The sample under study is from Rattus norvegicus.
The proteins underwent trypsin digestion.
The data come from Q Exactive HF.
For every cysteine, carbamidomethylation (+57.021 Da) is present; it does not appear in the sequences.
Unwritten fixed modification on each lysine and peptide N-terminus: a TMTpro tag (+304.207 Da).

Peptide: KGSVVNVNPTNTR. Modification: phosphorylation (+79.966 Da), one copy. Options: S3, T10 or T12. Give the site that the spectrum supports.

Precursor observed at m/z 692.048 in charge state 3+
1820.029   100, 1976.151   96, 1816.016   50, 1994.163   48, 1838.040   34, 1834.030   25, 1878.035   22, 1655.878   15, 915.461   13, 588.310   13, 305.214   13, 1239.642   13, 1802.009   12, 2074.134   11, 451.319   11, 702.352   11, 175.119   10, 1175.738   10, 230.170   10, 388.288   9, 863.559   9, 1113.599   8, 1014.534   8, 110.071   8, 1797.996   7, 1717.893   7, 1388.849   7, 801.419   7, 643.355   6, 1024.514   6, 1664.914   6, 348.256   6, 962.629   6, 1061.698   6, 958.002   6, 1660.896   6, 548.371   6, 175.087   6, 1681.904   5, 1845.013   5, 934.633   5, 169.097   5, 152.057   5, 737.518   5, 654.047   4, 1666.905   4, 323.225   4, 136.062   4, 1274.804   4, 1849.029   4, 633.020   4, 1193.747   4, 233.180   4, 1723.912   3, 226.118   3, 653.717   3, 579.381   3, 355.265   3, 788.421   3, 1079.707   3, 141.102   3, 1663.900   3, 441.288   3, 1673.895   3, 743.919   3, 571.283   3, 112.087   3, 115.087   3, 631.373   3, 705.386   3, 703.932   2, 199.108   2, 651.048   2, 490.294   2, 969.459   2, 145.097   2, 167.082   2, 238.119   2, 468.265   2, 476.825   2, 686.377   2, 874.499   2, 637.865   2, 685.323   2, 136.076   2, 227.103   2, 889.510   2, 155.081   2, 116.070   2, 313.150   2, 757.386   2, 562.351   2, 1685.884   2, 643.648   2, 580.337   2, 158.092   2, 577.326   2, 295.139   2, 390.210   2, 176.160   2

S3 carries the modification: KGS(+79.97)VVNVNPTNTR. y5 at 588.310, y6 at 702.352 and y8 at 915.461 can be matched with the modification on S3, but not with it on T10. The evidence from y5 at 588.310, y6 at 702.352 and y8 at 915.461 fits S3 and not T12.

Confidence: confident
Assigned peaks: y1 at 175.119, y3 at 390.210, y5 at 588.310, y6 at 702.352, y7 at 801.419, y8 at 915.461, y9 at 1014.534, y10 at 1113.599, b1 at 737.518, b5 2+ at 580.337, b8 2+ at 743.919, y1-NH3 at 158.092, y5-NH3 at 571.283, y6-NH3 at 685.323, y12-H3PO4 at 1239.642, b3-H3PO4 at 863.559, b4-H3PO4 at 962.629, b5-H3PO4 at 1061.698, b6-H3PO4 at 1175.738, b7-H3PO4 at 1274.804, b8-H3PO4 at 1388.849, b10-H2O at 1666.905, precursor-NH3 3+ at 686.377, precursor at 2074.134, imm(R-NH3) at 112.087, cleaved tag at 305.214